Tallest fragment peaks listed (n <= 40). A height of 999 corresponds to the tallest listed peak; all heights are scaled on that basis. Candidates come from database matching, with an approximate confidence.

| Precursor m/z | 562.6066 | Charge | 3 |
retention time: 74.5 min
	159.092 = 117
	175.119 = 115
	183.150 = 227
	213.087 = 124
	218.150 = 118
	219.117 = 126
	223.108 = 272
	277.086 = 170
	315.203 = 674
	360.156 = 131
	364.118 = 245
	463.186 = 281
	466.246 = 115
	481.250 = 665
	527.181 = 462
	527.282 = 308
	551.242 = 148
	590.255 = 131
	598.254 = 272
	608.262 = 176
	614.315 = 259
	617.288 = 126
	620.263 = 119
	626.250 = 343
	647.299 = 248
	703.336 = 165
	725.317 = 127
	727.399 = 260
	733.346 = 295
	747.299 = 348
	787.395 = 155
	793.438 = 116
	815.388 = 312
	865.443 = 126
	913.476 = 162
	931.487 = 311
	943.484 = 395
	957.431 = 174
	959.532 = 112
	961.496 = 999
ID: no peptide assigned
Precursor neutral mass: 1684.798 Da

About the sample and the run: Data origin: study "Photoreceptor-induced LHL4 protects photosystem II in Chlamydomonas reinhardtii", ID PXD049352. Sample origin: Chlamydomonas reinhardtii. Proteins were digested with trypsin. Data acquired on Orbitrap Exploris 480.